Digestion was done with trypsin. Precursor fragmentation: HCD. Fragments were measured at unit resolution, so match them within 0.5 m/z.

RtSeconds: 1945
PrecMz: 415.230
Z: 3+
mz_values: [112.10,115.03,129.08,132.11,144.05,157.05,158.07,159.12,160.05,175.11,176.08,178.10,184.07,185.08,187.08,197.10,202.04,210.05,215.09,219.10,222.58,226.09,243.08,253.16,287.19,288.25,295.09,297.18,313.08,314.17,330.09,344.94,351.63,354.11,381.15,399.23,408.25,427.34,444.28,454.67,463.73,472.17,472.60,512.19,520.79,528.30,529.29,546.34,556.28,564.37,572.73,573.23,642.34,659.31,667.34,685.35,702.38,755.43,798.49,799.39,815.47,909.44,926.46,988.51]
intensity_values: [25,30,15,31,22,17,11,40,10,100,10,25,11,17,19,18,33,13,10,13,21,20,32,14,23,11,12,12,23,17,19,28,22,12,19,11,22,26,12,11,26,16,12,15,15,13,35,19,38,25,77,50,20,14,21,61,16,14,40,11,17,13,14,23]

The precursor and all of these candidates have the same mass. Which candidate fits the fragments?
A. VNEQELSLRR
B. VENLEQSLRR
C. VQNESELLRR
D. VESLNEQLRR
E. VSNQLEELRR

Answer: E

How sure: high
Annotation: a2 (159.12); y1 (175.11); b2 (187.08); y4²⁺ (287.19); y5²⁺ (351.63); y6²⁺ (408.25); y3 (444.28); y7²⁺ (472.17); y8²⁺ (529.29); y9²⁺ (572.73); y4 (573.23); y5 (702.38); y6 (815.47)